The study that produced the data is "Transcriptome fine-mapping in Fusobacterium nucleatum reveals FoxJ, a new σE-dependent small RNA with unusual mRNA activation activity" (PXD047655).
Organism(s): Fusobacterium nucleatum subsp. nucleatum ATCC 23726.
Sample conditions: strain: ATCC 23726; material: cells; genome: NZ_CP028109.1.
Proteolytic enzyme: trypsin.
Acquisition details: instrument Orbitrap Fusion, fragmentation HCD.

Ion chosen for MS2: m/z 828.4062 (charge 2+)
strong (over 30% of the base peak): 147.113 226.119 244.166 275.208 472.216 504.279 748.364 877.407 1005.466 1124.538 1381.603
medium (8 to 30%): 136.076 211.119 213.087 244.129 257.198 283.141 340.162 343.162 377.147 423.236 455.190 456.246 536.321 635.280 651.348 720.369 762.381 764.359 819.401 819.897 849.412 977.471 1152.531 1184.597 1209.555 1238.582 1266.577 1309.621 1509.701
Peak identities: 136.076 -> immonium Y; 147.113 -> y1; 211.119 -> b2-NH3; 244.129 -> int DK; 257.198 -> y2-H2O; 275.208 -> y2; 340.162 -> b3-NH3; 377.147 -> int FGGD; 455.190 -> b4-NH3; 472.216 -> b4; 504.279 -> y5; 635.280 -> b5; 651.348 -> y6; 720.369 -> a6; 748.364 -> b6; 762.381 -> y7-NH3; 819.401 -> precursor-H2O 2+; 819.897 -> precursor-NH3 2+; 849.412 -> a7; 877.407 -> b7; 977.471 -> a8; 1005.466 -> b8; 1124.538 -> a9; 1152.531 -> b9; 1184.597 -> y10; 1209.555 -> b10; 1238.582 -> a11; 1266.577 -> b11; 1381.603 -> b12; 1509.701 -> b13
Best match: AREDYLEQFGGDKK
Certainty: 99%
Modifications: none
Molecular formula: C72H110N20O25
Calculated mass: 1654.7951 Da
Precursor error: +1.7 ppm
Explained intensity: 81%
From protein: Lysine 5,6-aminomutase alpha subunit (FN1863, Q8RHX7)
Organism: Fusobacterium nucleatum
Residues the ladder does not order: A1-D4